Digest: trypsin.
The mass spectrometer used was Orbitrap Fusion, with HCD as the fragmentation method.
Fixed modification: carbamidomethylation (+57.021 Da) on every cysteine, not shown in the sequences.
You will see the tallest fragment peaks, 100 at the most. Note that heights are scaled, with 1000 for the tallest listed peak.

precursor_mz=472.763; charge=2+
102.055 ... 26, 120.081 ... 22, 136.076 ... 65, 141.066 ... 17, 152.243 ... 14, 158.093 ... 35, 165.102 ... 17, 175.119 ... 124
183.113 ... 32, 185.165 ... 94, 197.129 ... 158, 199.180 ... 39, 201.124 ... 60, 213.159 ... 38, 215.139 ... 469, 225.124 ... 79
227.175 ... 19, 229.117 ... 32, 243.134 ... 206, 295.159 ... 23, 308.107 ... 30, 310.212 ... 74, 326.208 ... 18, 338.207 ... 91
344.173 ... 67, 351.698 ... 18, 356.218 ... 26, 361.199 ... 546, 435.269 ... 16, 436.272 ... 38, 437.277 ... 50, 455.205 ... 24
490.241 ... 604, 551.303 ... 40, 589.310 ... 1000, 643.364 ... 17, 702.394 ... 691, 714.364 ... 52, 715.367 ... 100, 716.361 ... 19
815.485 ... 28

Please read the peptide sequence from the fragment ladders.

The precursor, m/z 472.763 with charge state 2+, has neutral mass 943.511 Da.

y ladder, read from the C-terminal end, beginning with water plus a proton (19.018):
y1 175.119: +156.101 = R
y2 361.199: +186.080 = W
y3 490.241: +129.042 = E
y4 589.310: +99.069 = V
y5 702.394: +113.084 = L/I
y6 815.485: +113.091 = L/I
Delta (MH+ - last y): 129.03 = E

b ions: N-terminus first, starting mass one proton (1.007):
b2 243.134: +242.127 = tentatively E + L/I, or K + N, order unknown
b3 356.218: +113.084 = L/I

The peptide assignment is ELIVEWR, for which the calculated mass is 943.513 Da. The steps do not tell L from I, so the letters chosen there are not shown by the ladders.

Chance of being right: 0.99
Peak assignments: 589.310: y4, 702.394: y5, 490.241: y3, 361.199: y2, 215.139: a2, 243.134: b2, 175.119: y1, 185.165: int IV-CO, 338.207: b3-H2O, 225.124: b2-H2O, 344.173: y2-NH3, 201.124: int VE-CO, 437.277: b4-H2O, 199.180: int LI-CO, 213.159: int IV, 158.093: y1-NH3, 229.117: int VE, 815.485: y6, 102.055: a1, 356.218: b3, 295.159: y4++, 227.175: int LI, 351.698: y5++